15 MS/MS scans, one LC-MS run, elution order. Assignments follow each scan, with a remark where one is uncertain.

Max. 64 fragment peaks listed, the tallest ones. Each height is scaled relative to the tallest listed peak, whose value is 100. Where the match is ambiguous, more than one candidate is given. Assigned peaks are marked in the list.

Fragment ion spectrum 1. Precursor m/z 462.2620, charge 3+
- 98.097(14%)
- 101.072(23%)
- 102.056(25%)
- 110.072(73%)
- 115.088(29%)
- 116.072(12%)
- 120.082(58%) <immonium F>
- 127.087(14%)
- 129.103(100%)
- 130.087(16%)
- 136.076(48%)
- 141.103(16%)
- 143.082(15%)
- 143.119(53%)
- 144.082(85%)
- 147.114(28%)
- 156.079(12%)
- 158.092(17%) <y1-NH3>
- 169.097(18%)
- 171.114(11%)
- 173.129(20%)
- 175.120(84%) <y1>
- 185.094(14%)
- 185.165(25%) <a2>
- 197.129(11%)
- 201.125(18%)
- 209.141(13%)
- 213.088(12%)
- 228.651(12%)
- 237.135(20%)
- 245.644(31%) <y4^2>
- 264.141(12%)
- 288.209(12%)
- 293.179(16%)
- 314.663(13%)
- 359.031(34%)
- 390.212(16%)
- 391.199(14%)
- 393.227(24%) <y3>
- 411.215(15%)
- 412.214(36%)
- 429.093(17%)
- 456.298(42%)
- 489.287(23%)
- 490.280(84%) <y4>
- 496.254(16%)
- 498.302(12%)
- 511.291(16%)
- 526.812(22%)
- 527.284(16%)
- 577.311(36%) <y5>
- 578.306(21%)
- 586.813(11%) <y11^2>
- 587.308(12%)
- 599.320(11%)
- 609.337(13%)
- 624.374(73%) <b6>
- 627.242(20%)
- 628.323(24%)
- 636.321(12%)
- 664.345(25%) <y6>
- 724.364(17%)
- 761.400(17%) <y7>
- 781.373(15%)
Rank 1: LVK[Methyl]GPDPSSPAFR [0.65] or LVKGPD[Methyl]PSSPAFR [0.20]
Localization is not certain.
Observed mass: 1383.764 Da

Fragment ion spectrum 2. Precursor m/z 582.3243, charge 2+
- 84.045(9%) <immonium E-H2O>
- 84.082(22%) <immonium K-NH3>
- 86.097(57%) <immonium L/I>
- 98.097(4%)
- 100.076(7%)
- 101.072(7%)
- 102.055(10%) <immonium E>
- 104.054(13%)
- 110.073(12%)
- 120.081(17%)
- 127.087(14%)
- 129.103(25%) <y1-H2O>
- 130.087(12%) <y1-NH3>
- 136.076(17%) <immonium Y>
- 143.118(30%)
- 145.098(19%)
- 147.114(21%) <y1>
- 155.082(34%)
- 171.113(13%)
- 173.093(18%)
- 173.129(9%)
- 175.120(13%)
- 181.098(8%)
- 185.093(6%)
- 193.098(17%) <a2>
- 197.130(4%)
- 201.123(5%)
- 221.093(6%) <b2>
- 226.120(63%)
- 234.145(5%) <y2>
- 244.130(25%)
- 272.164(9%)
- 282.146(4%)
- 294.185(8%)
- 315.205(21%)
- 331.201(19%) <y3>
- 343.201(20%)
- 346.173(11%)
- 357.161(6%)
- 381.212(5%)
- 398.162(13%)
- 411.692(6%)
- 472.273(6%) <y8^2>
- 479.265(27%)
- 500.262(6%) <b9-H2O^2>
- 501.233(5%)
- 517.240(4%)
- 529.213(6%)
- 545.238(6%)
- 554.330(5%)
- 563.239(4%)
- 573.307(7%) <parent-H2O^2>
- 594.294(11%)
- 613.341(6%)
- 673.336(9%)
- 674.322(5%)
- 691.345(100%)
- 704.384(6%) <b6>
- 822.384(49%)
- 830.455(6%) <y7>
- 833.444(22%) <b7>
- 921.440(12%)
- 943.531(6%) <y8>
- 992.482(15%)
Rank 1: GYLDK[Methyl]LEPSK [0.35] or GYLD[Methyl]KLEPSK [0.10] or GYLDKLE[Methyl]PSK [0.05]
Localization is not certain.
Observed mass: 1162.634 Da

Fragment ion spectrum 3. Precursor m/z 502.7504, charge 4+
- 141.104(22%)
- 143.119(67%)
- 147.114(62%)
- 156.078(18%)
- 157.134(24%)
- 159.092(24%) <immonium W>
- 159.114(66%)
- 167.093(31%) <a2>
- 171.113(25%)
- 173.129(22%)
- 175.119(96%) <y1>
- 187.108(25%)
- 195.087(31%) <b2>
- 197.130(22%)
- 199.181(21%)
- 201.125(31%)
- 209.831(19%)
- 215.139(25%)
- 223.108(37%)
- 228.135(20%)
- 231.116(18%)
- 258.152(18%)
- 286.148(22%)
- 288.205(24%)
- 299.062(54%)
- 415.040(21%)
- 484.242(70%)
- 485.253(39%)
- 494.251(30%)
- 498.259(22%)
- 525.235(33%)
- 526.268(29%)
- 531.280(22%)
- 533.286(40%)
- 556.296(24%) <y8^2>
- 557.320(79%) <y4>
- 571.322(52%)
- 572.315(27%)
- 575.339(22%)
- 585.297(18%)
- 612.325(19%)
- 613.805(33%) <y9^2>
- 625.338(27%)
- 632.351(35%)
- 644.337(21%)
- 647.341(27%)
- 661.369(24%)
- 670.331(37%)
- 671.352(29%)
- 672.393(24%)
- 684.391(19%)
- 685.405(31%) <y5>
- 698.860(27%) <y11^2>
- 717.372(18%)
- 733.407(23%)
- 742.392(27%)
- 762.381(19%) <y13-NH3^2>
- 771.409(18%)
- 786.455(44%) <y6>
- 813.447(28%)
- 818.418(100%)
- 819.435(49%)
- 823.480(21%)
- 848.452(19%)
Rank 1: HGSWGSGLDMH[Carbamidomethyl]TKPWVR [0.60] or HGSWGSGLDM[Carbamidomethyl]HTKPWVR [0.10]
Localization is not certain.
Observed mass: 2006.972 Da

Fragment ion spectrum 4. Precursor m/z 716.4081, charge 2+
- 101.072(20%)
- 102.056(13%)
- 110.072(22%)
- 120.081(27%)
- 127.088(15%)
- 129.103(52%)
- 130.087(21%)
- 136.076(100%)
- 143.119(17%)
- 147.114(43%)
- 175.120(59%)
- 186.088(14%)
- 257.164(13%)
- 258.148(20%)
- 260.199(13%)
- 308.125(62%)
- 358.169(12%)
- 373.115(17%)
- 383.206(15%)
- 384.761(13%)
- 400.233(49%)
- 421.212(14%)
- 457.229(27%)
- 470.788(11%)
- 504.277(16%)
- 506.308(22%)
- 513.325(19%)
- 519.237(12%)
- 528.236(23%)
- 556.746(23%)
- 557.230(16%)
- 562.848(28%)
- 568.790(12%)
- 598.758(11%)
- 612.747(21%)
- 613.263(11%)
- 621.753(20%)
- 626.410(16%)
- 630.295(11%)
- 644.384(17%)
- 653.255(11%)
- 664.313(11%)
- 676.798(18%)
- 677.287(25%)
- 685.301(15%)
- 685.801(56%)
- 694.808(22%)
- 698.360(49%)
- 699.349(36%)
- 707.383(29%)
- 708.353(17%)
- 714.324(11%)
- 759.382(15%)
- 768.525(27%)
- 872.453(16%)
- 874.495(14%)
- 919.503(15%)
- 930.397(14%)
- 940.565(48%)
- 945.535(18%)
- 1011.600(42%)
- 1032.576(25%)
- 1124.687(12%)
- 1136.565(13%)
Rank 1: no reliable match
Observed mass: 1430.802 Da

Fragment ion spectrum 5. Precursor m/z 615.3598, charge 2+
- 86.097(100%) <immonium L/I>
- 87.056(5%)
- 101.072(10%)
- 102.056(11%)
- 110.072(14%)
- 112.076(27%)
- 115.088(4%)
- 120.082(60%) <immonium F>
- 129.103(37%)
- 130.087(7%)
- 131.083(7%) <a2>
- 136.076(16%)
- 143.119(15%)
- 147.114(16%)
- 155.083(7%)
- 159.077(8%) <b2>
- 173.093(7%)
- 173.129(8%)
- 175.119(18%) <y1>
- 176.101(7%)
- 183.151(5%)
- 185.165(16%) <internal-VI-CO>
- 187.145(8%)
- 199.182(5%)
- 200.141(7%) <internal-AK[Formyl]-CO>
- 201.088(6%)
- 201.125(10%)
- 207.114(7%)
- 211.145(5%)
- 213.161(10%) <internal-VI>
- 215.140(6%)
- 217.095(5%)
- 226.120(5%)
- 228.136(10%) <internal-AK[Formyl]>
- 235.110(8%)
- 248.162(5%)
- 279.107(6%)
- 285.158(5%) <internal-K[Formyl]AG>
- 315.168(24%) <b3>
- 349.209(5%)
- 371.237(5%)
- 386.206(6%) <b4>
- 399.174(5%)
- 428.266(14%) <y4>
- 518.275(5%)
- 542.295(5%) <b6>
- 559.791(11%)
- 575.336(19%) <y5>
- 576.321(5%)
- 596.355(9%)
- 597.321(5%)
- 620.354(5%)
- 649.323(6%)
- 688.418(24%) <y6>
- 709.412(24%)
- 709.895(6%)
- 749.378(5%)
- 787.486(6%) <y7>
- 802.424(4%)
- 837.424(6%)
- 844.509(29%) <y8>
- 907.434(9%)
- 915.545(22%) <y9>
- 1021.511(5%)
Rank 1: SAK[Formyl]AGVIFPVGR [0.75] or [Formyl]-SAKAGVIFPVGR [0.15]
Localization is not certain.
Observed mass: 1228.705 Da

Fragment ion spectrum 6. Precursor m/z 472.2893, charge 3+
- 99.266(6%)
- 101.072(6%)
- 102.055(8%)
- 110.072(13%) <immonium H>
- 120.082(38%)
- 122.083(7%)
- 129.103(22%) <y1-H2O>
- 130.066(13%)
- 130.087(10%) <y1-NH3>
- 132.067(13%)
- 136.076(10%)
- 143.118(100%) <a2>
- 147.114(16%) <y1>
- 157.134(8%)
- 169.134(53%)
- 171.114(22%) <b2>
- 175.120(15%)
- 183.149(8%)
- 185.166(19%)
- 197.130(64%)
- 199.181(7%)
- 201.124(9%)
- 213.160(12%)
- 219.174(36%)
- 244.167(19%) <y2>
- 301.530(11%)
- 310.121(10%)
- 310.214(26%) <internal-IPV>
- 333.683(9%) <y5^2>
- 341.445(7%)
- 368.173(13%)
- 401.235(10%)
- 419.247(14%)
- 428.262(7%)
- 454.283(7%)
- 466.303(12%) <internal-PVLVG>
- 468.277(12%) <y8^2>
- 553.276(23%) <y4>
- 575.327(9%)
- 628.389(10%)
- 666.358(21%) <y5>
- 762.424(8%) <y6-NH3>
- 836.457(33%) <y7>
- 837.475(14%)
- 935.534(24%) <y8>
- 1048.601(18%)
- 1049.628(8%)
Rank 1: GIPVLVGLLDH[Carbamidomethyl]PK [0.65] or GIPVLVGLLD[Carbamidomethyl]HPK [0.05]
Localization is not certain.
Observed mass: 1413.846 Da

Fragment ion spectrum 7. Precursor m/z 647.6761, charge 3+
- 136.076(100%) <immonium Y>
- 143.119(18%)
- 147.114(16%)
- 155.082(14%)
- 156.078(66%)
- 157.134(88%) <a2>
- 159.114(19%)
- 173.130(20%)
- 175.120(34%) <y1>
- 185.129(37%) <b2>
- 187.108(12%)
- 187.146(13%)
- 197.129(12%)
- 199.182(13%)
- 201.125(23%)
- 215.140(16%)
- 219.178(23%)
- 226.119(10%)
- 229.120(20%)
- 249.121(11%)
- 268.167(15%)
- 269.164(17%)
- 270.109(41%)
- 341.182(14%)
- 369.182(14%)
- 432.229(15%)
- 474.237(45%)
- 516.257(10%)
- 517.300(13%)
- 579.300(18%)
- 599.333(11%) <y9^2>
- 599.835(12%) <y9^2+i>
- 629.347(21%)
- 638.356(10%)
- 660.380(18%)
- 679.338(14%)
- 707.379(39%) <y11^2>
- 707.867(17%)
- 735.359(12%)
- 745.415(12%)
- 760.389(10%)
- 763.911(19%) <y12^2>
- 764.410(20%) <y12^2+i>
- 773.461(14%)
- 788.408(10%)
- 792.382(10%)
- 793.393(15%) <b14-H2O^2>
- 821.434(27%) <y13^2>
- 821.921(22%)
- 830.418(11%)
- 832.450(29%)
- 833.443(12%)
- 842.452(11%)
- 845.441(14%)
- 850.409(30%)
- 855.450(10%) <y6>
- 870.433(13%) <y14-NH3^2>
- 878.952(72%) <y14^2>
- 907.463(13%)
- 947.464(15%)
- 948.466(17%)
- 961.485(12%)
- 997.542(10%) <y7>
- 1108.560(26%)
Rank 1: ALDDISESIK[Methyl]ELQFYR [0.85]
Observed mass: 1940.006 Da
Residues the ladder does not order: A1-L2, S6-E7, S8-I9, E11-Y15

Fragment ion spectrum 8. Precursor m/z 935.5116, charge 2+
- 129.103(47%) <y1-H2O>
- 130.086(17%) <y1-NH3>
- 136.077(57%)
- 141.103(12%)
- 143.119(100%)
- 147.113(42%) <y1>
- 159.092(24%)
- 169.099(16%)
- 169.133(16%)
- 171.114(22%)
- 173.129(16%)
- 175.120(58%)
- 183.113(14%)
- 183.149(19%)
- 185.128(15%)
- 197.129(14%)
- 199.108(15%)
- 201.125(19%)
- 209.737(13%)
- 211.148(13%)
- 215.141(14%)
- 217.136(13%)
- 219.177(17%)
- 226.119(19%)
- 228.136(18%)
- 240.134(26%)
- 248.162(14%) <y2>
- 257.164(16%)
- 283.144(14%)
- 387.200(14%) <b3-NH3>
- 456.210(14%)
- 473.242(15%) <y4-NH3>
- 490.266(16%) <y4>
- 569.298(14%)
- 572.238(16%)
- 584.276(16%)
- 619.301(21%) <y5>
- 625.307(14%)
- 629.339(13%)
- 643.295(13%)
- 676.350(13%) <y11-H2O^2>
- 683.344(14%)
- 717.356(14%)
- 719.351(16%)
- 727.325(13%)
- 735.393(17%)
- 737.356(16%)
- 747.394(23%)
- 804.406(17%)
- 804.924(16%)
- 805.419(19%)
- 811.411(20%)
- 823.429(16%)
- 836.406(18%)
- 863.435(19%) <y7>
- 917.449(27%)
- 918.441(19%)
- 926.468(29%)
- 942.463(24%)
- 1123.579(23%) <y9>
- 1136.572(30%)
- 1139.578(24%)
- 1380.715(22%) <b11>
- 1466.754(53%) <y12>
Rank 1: FNK[Methyl]PFVFLMIEQNTK [0.85]
Observed mass: 1869.009 Da
Residues the ladder does not order: F1-K3, P4-V6, F7-L8, M9-I10, Q12-N13

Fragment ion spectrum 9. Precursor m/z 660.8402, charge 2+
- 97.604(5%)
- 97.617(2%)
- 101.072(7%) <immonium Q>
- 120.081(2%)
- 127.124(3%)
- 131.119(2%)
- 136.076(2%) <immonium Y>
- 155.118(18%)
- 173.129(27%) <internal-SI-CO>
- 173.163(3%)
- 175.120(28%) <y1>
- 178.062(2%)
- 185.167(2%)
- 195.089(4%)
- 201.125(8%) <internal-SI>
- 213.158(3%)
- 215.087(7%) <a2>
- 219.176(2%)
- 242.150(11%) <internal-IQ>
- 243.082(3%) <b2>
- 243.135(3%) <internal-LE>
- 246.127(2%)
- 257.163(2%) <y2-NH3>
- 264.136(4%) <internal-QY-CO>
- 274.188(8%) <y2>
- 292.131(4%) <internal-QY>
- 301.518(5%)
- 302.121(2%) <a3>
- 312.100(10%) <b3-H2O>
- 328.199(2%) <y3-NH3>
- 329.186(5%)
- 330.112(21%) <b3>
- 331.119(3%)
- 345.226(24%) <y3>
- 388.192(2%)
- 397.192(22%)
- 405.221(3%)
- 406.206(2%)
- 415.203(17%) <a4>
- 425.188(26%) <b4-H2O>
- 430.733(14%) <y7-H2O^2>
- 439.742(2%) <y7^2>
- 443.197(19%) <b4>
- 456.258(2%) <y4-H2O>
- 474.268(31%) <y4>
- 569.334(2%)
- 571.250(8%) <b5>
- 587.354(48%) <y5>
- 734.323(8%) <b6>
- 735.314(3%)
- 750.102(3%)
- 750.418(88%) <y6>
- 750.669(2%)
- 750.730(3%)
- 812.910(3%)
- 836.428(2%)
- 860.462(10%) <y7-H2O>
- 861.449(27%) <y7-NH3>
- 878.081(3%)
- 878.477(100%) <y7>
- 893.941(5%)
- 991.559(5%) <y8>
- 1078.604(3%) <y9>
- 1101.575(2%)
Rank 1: C[Pyro-carbamidomethyl]VSIQYLEAVR [0.75]
Observed mass: 1319.666 Da

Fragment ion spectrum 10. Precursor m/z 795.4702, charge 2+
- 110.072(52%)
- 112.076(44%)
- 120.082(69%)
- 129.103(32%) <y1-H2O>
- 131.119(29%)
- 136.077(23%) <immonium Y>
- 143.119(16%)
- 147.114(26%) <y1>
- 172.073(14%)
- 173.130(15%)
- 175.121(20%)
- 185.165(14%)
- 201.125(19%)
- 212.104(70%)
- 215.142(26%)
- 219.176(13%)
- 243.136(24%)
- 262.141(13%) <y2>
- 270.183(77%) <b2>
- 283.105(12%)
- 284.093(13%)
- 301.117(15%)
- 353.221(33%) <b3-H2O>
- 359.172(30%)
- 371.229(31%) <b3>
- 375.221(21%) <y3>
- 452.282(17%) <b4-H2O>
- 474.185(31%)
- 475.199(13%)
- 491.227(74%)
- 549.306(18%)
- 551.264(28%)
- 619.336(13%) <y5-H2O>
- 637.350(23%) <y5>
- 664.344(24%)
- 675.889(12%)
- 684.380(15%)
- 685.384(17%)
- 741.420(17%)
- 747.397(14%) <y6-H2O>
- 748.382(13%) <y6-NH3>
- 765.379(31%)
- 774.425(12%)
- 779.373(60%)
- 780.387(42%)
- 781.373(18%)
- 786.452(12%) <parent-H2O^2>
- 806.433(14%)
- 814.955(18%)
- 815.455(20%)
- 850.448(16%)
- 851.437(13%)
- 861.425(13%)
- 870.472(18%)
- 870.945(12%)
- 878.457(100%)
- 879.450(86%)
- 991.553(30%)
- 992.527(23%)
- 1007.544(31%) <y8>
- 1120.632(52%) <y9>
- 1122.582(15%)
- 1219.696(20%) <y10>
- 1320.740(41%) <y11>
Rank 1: LK[Formyl]TVLELQYVLDK [0.85]
Observed mass: 1588.926 Da
Residues the ladder does not order: L1-K2, E6-Q8, Y9-V10

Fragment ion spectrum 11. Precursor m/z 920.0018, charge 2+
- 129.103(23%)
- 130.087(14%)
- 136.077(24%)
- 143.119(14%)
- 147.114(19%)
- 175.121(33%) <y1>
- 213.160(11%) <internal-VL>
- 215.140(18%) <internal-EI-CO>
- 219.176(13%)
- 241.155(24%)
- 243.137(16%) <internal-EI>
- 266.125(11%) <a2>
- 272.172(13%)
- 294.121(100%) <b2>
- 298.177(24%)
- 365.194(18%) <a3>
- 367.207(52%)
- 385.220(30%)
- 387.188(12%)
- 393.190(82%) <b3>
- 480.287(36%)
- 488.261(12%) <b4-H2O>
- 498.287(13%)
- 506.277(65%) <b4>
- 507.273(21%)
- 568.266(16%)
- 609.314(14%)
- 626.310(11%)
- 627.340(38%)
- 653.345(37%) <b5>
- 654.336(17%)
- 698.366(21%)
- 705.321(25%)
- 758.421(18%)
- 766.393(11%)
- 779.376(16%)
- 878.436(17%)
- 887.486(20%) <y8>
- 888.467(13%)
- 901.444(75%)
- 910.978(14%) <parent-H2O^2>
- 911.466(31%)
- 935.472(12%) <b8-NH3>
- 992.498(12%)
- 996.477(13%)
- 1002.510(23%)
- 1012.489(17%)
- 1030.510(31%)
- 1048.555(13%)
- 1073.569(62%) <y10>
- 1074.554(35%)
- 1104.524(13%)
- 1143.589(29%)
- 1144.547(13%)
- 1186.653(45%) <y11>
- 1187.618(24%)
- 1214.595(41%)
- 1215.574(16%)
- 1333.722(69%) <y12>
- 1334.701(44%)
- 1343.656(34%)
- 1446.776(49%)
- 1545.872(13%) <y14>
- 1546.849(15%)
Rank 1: [Formyl]-HQVLFIADEIQTGLAR [0.80]
Observed mass: 1837.989 Da

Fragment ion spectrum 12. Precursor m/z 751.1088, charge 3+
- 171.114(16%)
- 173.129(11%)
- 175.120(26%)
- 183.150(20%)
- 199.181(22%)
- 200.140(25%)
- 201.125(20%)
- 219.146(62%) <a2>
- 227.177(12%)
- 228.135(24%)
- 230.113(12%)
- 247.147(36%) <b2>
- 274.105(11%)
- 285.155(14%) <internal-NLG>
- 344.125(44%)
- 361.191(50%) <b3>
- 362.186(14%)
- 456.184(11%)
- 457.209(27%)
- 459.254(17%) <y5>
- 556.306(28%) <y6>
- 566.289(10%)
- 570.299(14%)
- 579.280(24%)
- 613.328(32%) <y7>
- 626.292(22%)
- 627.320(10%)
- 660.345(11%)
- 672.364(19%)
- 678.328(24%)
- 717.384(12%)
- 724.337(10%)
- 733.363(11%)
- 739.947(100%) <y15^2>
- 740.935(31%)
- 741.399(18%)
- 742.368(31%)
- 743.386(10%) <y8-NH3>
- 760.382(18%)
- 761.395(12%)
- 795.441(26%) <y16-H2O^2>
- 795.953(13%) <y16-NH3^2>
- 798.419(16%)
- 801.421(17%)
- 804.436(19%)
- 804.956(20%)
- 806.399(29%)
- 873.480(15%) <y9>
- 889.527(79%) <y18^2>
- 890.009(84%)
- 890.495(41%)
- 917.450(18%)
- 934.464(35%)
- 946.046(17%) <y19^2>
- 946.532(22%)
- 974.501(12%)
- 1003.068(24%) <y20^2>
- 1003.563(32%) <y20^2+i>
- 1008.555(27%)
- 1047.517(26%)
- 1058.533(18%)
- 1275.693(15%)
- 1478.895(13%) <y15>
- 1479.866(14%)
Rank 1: FVNLGIEPPK[Methyl]GVLLFGPPGTGK [0.35]
Observed mass: 2250.305 Da

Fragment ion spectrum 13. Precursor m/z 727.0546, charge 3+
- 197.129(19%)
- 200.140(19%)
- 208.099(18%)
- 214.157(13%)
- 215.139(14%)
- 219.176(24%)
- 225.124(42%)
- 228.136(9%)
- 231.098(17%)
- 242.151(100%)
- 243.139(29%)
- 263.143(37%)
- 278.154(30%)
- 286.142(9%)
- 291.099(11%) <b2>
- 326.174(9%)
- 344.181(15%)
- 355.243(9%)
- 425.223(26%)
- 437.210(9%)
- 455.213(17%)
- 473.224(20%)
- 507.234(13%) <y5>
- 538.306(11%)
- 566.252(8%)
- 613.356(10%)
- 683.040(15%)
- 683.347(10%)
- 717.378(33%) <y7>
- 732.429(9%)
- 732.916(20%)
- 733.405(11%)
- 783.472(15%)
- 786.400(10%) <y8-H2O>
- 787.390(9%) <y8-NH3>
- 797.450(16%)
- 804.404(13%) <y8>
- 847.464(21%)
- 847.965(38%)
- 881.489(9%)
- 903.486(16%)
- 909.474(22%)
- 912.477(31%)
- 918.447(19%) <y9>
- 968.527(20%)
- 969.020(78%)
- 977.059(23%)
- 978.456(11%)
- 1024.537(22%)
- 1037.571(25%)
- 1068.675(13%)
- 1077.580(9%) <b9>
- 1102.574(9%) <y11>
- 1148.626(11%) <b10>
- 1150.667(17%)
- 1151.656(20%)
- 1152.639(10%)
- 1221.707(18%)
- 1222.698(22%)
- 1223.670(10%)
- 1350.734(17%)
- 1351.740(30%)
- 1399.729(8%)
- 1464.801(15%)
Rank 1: [Formyl]-DFQPVLHLVALNSPLSGGMR [0.40]
Observed mass: 2178.142 Da

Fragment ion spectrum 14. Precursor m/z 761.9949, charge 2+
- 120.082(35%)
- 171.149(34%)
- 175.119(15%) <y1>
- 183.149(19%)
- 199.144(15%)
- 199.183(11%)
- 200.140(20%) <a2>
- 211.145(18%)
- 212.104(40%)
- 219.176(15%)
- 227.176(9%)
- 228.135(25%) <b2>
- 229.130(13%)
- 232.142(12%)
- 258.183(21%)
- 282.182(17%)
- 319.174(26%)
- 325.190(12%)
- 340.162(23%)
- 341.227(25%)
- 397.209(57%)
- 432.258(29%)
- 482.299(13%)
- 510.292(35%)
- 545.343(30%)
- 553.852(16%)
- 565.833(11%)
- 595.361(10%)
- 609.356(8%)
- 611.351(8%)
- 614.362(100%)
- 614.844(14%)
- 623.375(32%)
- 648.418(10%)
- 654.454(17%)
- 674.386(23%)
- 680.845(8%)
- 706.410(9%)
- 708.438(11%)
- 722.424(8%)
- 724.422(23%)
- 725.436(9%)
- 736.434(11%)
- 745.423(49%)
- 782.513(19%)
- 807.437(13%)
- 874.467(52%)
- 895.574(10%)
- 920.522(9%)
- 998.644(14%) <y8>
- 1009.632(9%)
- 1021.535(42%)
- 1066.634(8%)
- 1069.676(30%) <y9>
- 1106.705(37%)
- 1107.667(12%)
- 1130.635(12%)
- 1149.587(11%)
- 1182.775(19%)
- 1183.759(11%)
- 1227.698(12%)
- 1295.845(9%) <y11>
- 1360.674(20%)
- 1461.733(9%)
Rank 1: NLLLAEVINIIK[Methyl]R [0.30] or NLLLAE[Methyl]VINIIKR [0.05]
Localization is not certain.
Observed mass: 1521.975 Da

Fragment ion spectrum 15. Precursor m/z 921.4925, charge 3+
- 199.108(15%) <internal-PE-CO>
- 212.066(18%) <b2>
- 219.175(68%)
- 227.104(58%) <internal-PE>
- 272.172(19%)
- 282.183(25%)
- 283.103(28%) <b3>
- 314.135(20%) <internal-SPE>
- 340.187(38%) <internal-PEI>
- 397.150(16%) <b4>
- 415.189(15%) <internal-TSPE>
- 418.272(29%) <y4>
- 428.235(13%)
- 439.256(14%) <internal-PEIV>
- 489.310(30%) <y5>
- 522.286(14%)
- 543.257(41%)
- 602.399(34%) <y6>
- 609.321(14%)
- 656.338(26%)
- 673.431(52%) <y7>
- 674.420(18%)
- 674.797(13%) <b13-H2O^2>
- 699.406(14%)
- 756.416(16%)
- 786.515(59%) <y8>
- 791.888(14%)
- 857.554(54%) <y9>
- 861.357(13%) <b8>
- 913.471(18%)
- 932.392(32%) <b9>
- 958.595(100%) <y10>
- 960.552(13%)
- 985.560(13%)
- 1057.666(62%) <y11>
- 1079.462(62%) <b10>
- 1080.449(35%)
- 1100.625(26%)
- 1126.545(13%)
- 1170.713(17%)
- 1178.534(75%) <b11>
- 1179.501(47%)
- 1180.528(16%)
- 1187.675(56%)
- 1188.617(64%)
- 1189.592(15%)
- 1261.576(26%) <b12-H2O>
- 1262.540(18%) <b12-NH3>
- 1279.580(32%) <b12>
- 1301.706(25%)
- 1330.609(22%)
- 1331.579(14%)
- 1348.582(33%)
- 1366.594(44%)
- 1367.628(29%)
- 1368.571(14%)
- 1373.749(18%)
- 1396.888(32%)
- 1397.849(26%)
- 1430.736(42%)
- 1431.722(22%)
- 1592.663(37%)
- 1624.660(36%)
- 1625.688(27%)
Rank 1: ND[Dehydrated]ANPETHAFVTSPEIVTALAIAGTLK [0.85]
Observed mass: 2761.456 Da
Residues the ladder does not order: N1-D2, P5-H8, S13-I16, G24-K27

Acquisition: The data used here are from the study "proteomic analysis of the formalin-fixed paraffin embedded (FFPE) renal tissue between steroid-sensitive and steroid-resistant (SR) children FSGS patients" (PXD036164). Taxon: Homo sapiens. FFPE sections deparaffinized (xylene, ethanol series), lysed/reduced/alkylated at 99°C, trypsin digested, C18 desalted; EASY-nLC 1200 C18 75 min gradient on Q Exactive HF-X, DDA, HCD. Sample details: material: kidney biopsy, formalin-fixed paraffin-embedded; clinical group: focal segmental glomerulosclerosis (children). Protein cleavage by trypsin. Fragmentation used: HCD.